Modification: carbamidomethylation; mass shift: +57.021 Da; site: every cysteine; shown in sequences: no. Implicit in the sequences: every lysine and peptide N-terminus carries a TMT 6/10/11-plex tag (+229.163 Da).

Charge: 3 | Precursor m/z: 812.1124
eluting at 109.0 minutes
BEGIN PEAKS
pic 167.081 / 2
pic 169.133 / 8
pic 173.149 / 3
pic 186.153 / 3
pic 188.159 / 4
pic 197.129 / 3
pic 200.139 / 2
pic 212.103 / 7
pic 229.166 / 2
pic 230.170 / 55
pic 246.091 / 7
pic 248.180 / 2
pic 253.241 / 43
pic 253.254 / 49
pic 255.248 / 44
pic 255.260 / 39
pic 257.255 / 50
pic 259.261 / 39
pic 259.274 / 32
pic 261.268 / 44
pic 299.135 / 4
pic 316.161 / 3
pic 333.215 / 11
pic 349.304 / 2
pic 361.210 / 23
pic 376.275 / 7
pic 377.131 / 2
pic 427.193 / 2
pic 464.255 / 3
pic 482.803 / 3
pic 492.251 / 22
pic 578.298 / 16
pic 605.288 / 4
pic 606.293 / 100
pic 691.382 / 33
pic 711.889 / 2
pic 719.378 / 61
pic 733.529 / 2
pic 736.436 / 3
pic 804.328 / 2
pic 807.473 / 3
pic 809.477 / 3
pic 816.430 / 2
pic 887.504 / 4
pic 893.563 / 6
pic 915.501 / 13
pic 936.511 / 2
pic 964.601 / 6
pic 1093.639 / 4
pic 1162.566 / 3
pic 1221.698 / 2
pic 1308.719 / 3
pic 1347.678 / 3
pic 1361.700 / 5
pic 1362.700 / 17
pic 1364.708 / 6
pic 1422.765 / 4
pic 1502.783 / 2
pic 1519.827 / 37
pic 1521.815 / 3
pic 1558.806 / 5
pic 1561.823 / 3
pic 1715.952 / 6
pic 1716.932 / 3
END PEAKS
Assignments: 230.17 [intact tag] | 299.14 [int. PNS] | 333.22 [a1] | 361.21 [b1] | 376.28 [y1] | 427.19 [int. PNSQ] | 464.26 [a2] | 482.80 [y4^2] | 492.25 [b2] | 578.30 [a3] | 606.29 [b3] | 691.38 [a4] | 711.89 [y8^2] | 719.38 [b4] | 733.53 [y2] | 816.43 [b5] | 887.50 [a6] | 893.56 [y3] | 915.50 [b6] | 964.60 [y4] | 1093.64 [y5] | 1221.70 [y6] | 1422.77 [y8] | 1519.83 [y9] | 1715.95 [y11]
Possible identities:
1. MMNIPVPNSQEACKK (prob. 0.99)
Modifications: only the fixed ones | Molecular formula: C96[13C]12H183N24[15N]3O29S3 | Calculated monoisotopic mass: 2433.3151 Da | Mass error: +0.1 ppm | Matched intensity: 48% | Cleavages seen: 13 of 14 | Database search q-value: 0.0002 | Protein match: Dolichyl-diphosphooligosaccharide--protein glycosyltransferase subunit 2 (MGAL_10B046486, A0A8B6DX16) | Residues: 59-73 | Neutral mass: 2433.315 Da | Residues the ladder does not order: N8-S9

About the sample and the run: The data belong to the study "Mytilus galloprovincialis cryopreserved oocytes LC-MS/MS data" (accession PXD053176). The biological material was derived from Mytilus galloprovincialis. Recorded for this sample: material: oocytes; multiplexed conditions: seawater control, DMSO 1.5 M, ethylene glycol 1.5 M, each cryoprotectant with flash freezing or monitored slow freezing; fraction: 7. The proteins had been digested by trypsin. Mass spectrometer used: LTQ Orbitrap Elite.